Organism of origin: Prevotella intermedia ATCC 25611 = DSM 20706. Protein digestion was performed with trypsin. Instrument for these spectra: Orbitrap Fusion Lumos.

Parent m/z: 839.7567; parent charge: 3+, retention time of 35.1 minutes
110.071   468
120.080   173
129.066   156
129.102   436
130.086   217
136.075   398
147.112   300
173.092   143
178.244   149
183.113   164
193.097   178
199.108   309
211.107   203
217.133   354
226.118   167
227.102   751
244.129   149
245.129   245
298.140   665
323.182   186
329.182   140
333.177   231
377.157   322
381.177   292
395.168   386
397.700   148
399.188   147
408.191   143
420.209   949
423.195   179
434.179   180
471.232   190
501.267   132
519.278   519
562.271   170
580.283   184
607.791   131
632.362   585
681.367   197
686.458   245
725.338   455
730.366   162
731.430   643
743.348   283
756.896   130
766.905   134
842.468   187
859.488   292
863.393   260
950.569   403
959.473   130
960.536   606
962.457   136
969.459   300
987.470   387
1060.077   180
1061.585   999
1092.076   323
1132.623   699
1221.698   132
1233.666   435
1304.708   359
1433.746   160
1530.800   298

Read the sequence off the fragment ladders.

With m/z 839.7567 and charge 3+, the precursor has a neutral mass of 2516.248 Da.

From the C-terminus, the y series, with water plus one proton (19.018) as its origin:
y1 147.112: +128.094 = K
y ion 333.177: +186.065 = a gap, perhaps W, or A + D, or E + G
y ion 420.209: +87.032 = S
y ion 519.278: +99.069 = V
y ion 632.362: +113.084 = L/I
y ion 731.430: +99.068 = V
y ion 859.488: +128.058 = Q
y ion 960.536: +101.048 = T
y ion 1061.585: +101.049 = T
y ion 1132.623: +71.038 = A
y ion 1233.666: +101.043 = T
y ion 1304.708: +71.042 = A
y ion 1433.746: +129.038 = E
y ion 1530.800: +97.054 = P
Final y -> MH+: 986.46 = a gap, left open

b series, reading in from the N-terminus, initial value a proton (1.007):
b ion 395.168: +394.161 = a gap, left open
b ion 580.283: +185.115 = a gap, perhaps G + K
b ion 743.348: +163.065 = Y
b ion 987.470: +244.122 = a gap, perhaps F + P, or L/I + M

So far the sequence reads [gap 394.161][gap 185.115]Y[gap 244.122]PEATATTQVLVS[gap 186.065]K, with masses in place of the unread parts. L = Leu or Ile.

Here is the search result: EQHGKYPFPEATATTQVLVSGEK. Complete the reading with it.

- EQH: calculated 394.160, observed 394.161
- GK: calculated 185.116, observed 185.115
- PF: calculated 244.121, observed 244.122
- GE: calculated 186.064, observed 186.065
Total: 2516.255 Da calculated, 2516.248 Da from the precursor.

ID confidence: 0.99
Interpreted peaks: imm H (110.071); imm F (120.080); y1-H2O (129.102); y1-NH3 (130.086); imm Y (136.075); y1 (147.112); AT internal (173.092); PE-CO internal (199.108); PF-CO internal (217.133); ATA-H2O internal (226.118); PE internal (227.102); ATA internal (244.129); PF internal (245.129); PEA internal (298.140); HGK internal (323.182); TQV internal (329.182); y3 (333.177); b3-H2O (377.157); b3 (395.168); PEAT internal (399.188); YPF internal (408.191); y4 (420.209); b4-H2O (434.179); y5-H2O (501.267); y5 (519.278); b5-H2O (562.271); b5 (580.283); y6 (632.362); b6-H2O (725.338); y7 (731.430); b6 (743.348); y15-H2O++ (756.896); y8-NH3 (842.468); y8 (859.488); a8 (959.473); y9 (960.536); b8-H2O (969.459); b8 (987.470); y10 (1061.585); y11 (1132.623); y12 (1233.666); y13 (1304.708); y14 (1433.746); y15 (1530.800)